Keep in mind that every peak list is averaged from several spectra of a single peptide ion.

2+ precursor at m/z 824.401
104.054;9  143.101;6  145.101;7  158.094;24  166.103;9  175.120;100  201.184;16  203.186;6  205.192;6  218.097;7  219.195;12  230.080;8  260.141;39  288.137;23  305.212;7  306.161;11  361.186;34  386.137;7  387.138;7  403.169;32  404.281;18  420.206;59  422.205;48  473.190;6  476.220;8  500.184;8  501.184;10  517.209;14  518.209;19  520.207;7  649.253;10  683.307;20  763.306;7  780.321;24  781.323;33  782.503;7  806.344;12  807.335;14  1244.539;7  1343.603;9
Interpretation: (itraq8)-VMSTGQTYN(deam)ADR (90%)
Monoisotopic mass: 1646.7877 Da | From protein: Elongation factor 4 (lepA, P60785) | Protein positions: 225-236 | Taxon: Escherichia coli | Order not fixed by the main ion series: M2-Y8, A10-D11
Ion assignments:
M immonium: 104.054
y1-NH3: 158.094
y1: 175.120
intact tag: 305.212
y3: 361.186
b1: 404.281
y4: 476.220
y11: 1244.539

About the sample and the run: Sample from Escherichia coli. Fragmentation = HCD.